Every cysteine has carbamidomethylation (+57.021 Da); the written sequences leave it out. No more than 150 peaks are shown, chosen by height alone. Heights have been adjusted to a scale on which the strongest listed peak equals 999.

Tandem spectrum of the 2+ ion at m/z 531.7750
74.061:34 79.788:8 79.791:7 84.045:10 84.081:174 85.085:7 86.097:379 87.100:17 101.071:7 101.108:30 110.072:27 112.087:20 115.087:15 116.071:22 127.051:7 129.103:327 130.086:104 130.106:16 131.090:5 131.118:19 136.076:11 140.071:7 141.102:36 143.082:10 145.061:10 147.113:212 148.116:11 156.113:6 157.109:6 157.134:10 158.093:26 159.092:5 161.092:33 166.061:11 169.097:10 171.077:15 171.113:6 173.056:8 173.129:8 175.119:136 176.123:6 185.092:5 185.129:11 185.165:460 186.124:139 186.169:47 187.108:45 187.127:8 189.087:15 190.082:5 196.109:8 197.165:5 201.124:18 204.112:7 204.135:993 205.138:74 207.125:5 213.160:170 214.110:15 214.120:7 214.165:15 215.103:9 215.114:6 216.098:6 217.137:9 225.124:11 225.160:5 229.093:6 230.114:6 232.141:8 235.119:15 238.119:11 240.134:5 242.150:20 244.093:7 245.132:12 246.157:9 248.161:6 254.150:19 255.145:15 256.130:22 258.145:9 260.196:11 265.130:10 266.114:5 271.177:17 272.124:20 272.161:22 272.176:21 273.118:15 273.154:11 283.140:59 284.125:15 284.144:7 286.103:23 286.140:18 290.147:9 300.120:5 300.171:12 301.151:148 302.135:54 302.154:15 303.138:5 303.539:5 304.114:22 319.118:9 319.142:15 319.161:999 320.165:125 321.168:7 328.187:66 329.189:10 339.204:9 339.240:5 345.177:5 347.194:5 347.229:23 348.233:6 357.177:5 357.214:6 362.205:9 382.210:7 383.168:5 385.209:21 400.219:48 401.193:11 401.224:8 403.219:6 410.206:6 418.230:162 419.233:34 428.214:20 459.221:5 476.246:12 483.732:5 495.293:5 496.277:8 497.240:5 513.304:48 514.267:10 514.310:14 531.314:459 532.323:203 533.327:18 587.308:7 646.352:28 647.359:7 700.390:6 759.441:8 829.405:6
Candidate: TSDIGLNNTK
How sure: 0.65
Measured neutral mass: 1061.535 Da
What each peak is: 74.061 = a(1), 84.081 = imm. K-NH3, 85.085 = imm. K-NH3 13C, 86.097 = imm. L/I, 87.100 = imm. L/I 13C, 101.108 = imm. K, 129.103 = y(1)-H2O, 130.086 = y(1)-NH3, 130.106 = y(1)-H2O 13C, 131.090 = y(1)-NH3 13C, 147.113 = y(1), 148.116 = y(1) 13C, 161.092 = a(2), 171.077 = b(2)-H2O, 189.087 = b(2), 248.161 = y(2), 286.103 = b(3)-H2O, 304.114 = b(3), 345.177 = y(3)-NH3, 362.205 = y(3), 459.221 = y(4)-NH3, 476.246 = y(4), 587.308 = b(6), 646.352 = y(6), 647.359 = y(6) 13C, 759.441 = y(7)

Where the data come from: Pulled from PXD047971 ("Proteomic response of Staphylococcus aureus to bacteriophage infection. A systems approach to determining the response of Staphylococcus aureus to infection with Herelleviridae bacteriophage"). organism=Staphylococcus aureus. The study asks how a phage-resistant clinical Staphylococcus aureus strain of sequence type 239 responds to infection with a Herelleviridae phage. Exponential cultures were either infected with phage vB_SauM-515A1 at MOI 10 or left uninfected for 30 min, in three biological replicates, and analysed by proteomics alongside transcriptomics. Sample conditions: strain: SA191REV (sequence type 239); material: cells; medium: LB. Protein digestion was performed with trypsin. Instrument | Q Exactive HF.